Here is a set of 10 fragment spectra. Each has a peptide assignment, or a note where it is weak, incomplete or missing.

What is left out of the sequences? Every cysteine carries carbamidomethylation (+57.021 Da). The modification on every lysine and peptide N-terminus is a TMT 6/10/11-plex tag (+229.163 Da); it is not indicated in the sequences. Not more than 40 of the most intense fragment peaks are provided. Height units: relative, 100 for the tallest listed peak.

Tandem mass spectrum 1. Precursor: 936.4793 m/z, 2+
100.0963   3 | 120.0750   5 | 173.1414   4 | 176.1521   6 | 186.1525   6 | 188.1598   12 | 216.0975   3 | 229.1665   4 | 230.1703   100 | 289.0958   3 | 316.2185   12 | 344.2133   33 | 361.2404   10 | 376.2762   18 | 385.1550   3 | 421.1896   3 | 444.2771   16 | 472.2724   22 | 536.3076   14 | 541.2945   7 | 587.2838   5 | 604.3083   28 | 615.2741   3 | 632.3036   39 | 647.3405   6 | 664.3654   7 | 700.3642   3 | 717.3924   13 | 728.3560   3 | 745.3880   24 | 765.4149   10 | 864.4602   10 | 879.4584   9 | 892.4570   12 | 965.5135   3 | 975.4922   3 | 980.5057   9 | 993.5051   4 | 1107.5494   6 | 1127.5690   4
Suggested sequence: NQCLFTNTQCK
Confidence: near certain
Runners-up: none found
Assigned peaks:
- 376.2762: y1
- 536.3076: y2
- 664.3654: y3
- 765.4149: y4
- 879.4584: y5
- 980.5057: y6
- 1127.5690: y7
- 344.2133: b1
- 472.2724: b2
- 632.3036: b3
- 745.3880: b4
- 892.4570: b5
- 993.5051: b6
- 1107.5494: b7
- 647.3405: y3-NH3
- 615.2741: b3-NH3
- 728.3560: b4-NH3
- 975.4922: b6-H2O
- 316.2185: a1
- 444.2771: a2
- 604.3083: a3
- 717.3924: a4
- 864.4602: a5
- 965.5135: a6
- 216.0975: TN internal
- 289.0958: QC internal
- 421.1896: CLF internal
- 230.1703: cleaved tag

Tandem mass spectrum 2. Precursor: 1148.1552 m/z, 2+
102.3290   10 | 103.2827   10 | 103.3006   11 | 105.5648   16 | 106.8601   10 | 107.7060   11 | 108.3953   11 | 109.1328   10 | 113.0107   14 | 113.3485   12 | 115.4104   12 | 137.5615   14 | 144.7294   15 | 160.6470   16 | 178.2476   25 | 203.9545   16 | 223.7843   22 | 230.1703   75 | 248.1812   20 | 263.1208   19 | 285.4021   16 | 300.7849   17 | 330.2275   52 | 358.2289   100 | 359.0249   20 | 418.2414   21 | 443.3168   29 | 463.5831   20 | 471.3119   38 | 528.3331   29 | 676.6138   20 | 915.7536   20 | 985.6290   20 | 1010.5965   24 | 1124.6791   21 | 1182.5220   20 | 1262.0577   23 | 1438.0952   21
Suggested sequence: QLGPQVQQIILVSPM(+15.99)GVSR
Confidence: toss-up
Runners-up: none found
Assigned peaks:
- 418.2414: y4
- 358.2289: b1
- 471.3119: b2
- 528.3331: b3
- 1010.5965: y10-CH4SO
- 330.2275: a1
- 443.3168: a2
- 230.1703: cleaved tag

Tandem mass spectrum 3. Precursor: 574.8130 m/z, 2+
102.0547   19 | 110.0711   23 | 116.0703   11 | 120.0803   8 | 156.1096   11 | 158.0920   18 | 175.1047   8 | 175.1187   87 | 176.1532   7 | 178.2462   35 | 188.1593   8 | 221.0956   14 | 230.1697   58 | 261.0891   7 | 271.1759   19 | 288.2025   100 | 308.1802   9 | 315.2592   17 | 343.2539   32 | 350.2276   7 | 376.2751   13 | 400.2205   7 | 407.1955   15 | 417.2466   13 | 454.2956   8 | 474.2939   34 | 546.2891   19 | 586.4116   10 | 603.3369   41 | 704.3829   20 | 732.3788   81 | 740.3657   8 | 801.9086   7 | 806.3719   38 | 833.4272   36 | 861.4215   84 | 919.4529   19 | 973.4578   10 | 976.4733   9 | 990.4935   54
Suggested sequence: LMEEELR
Confidence: near certain
Runners-up: none found
Assigned peaks:
- 175.1187: y1
- 288.2025: y2
- 417.2466: y3
- 546.2891: y4
- 806.3719: y6
- 343.2539: b1
- 474.2939: b2
- 603.3369: b3
- 732.3788: b4
- 861.4215: b5
- 158.0920: y1-NH3
- 271.1759: y2-NH3
- 400.2205: y3-NH3
- 315.2592: a1
- 704.3829: a4
- 833.4272: a5
- 261.0891: ME internal
- 102.0547: imm E
- 230.1697: cleaved tag

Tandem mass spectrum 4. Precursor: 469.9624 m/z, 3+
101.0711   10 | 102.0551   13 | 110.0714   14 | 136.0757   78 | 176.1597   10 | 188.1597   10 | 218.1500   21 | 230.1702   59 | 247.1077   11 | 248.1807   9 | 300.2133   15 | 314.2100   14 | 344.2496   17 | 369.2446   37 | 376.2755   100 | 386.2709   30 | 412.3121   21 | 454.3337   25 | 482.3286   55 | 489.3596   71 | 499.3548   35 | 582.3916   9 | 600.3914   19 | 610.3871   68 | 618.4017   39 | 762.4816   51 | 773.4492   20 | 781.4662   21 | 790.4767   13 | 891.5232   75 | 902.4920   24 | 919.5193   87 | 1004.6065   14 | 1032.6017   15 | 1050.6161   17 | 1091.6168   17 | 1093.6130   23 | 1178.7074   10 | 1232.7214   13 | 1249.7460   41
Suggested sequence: RIQYEIK
Confidence: near certain
Runners-up: none found
Assigned peaks:
- 376.2755: y1
- 489.3596: y2
- 618.4017: y3
- 781.4662: y4
- 386.2709: b1
- 499.3548: b2
- 314.2100: b3²⁺
- 790.4767: b4
- 919.5193: b5
- 1032.6017: b6
- 600.3914: y3-H2O
- 482.3286: b2-NH3
- 610.3871: b3-NH3
- 773.4492: b4-NH3
- 902.4920: b5-NH3
- 762.4816: a4
- 891.5232: a5
- 1004.6065: a6
- 101.0711: imm Q
- 102.0551: imm E
- 136.0757: imm Y
- 230.1702: cleaved tag

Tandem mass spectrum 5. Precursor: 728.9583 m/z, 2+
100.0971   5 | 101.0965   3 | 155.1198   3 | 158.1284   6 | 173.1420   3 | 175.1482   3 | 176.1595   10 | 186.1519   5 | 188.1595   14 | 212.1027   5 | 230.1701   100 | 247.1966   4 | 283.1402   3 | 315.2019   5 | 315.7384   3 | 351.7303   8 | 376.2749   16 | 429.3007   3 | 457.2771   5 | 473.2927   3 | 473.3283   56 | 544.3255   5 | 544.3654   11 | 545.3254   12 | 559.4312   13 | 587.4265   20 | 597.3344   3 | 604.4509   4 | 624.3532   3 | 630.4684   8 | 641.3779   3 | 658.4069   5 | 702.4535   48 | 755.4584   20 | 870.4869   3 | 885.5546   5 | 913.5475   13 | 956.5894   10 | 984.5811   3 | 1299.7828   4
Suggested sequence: KDPNAPK
Confidence: near certain
Runners-up: none found
Assigned peaks:
- 376.2749: y1
- 473.3283: y2
- 544.3654: y3
- 658.4069: y4
- 755.4584: y5
- 870.4869: y6
- 587.4265: b1
- 702.4535: b2
- 913.5475: b4
- 457.2771: b4²⁺
- 984.5811: b5
- 641.3779: y4-NH3
- 559.4312: a1
- 885.5546: a4
- 956.5894: a5
- 212.1027: PN internal
- 283.1402: PNA internal
- 230.1701: cleaved tag

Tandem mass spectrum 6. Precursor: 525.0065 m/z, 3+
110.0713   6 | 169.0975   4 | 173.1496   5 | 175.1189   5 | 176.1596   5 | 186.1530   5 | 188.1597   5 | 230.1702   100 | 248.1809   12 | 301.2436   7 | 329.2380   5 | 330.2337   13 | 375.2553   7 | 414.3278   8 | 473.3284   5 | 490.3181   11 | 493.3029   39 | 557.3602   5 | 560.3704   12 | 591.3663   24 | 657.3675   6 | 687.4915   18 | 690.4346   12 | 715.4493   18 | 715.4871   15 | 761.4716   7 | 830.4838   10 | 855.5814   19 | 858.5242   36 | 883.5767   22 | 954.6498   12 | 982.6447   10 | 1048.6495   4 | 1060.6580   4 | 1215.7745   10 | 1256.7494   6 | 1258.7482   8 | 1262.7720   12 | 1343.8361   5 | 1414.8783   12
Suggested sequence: QKPAVTNK
Confidence: near certain
Runners-up: none found
Assigned peaks:
- 490.3181: y2
- 591.3663: y3
- 690.4346: y4
- 761.4716: y5
- 858.5242: y6
- 1215.7745: y7
- 715.4871: b2
- 883.5767: b4
- 982.6447: b5
- 330.2337: a1
- 687.4915: a2
- 855.5814: a4
- 954.6498: a5
- 230.1702: cleaved tag

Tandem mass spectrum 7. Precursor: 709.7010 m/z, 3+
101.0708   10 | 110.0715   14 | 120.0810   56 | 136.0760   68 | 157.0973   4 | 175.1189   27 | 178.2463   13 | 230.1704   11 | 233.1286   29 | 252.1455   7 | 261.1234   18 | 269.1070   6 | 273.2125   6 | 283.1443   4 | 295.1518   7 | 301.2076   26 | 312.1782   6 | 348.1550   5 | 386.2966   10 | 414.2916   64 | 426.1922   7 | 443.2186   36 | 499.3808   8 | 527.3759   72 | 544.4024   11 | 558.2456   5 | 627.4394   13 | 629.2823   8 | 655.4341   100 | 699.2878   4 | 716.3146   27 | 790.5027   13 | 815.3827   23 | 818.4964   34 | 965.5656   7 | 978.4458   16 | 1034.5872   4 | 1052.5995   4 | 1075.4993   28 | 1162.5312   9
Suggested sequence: ALIQYFSPYVSADMHR
Confidence: near certain
Runners-up: none found
Assigned peaks:
- 175.1189: y1
- 312.1782: y2
- 443.2186: y3
- 558.2456: y4
- 629.2823: y5
- 716.3146: y6
- 815.3827: y7
- 978.4458: y8
- 1075.4993: y9
- 1162.5312: y10
- 301.2076: b1
- 414.2916: b2
- 527.3759: b3
- 655.4341: b4
- 818.4964: b5
- 965.5656: b6
- 1052.5995: b7
- 295.1518: y2-NH3
- 426.1922: y3-NH3
- 699.2878: y6-NH3
- 1034.5872: b7-H2O
- 273.2125: a1
- 386.2966: a2
- 499.3808: a3
- 627.4394: a4
- 790.5027: a5
- 233.1286: PY-CO internal
- 261.1234: PY internal
- 269.1070: MH internal
- 348.1550: SPY internal
- 101.0708: imm Q
- 110.0715: imm H
- 120.0810: imm F
- 136.0760: imm Y
- 230.1704: cleaved tag

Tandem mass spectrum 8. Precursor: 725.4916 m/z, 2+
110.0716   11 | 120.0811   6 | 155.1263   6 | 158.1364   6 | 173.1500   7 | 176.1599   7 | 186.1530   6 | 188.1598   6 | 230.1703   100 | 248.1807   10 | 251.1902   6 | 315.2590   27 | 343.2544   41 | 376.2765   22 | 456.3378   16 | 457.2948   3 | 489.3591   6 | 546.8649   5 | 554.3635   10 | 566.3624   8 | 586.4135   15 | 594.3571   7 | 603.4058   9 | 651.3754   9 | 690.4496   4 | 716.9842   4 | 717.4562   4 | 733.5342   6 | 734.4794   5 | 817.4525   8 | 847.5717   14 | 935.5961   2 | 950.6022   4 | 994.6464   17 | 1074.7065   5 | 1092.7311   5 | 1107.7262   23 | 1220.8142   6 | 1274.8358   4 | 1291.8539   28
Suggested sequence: LFIGGKK
Confidence: toss-up
Runners-up: LIFGGKK [long shot]
The order of two neighbouring residues is in doubt.
Assigned peaks (top candidate):
- 376.2765: y1
- 733.5342: y2
- 847.5717: y4
- 1107.7262: y6
- 554.3635: y6²⁺
- 343.2544: b1
- 603.4058: b3
- 717.4562: b5
- 1074.7065: b6
- 315.2590: a1
- 716.9842: precursor-NH3²⁺
- 120.0811: imm F
- 230.1703: cleaved tag

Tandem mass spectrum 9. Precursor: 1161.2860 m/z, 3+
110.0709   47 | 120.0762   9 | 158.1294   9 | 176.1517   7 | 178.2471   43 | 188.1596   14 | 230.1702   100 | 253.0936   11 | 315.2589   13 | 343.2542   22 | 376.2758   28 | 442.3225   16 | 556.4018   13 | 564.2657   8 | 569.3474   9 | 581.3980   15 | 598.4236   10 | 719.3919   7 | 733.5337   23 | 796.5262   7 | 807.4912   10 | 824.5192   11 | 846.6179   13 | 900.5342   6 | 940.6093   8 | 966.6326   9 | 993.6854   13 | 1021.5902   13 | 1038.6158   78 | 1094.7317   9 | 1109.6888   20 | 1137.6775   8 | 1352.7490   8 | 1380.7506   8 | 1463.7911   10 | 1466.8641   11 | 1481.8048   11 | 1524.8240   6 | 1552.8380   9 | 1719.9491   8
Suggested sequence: LVRPEVDVM(+15.99)CTAFHDNEETFLKK
Confidence: near certain
Runners-up: none found
Assigned peaks:
- 376.2758: y1
- 733.5337: y2
- 846.6179: y3
- 993.6854: y4
- 1094.7317: y5
- 1466.8641: y8
- 343.2542: b1
- 442.3225: b2
- 598.4236: b3
- 824.5192: b5
- 1038.6158: b7
- 1137.6775: b8
- 569.3474: b8²⁺
- 581.3980: b3-NH3
- 807.4912: b5-NH3
- 1021.5902: b7-NH3
- 1380.7506: b10-CH4SO
- 1481.8048: b11-CH4SO
- 1552.8380: b12-CH4SO
- 315.2589: a1
- 796.5262: a5
- 1109.6888: a8
- 253.0936: HD internal
- 110.0709: imm H
- 230.1702: cleaved tag

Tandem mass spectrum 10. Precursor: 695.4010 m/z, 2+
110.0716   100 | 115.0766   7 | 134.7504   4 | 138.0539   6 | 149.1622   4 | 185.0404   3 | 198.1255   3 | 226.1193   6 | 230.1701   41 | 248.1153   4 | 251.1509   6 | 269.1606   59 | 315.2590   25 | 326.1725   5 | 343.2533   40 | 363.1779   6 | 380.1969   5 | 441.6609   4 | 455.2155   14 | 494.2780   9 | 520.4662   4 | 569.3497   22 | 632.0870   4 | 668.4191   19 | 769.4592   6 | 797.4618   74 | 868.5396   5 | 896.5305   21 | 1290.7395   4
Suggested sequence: LPEVEVPQHL
Confidence: near certain
Runners-up: none found
Assigned peaks:
- 269.1606: y2
- 494.2780: y4
- 343.2533: b1
- 569.3497: b3
- 668.4191: b4
- 797.4618: b5
- 896.5305: b6
- 251.1509: y2-H2O
- 380.1969: y3-NH3
- 315.2590: a1
- 868.5396: a6
- 198.1255: PQ-CO internal
- 226.1193: PQ internal
- 326.1725: PEV internal
- 363.1779: PQH internal
- 455.2155: PEVE internal
- 110.0716: imm H
- 230.1701: cleaved tag

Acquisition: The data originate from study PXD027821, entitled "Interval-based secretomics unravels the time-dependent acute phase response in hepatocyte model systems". This sample is of Homo sapiens origin. The enzyme used for digestion was trypsin. Spectrometer: Q Exactive.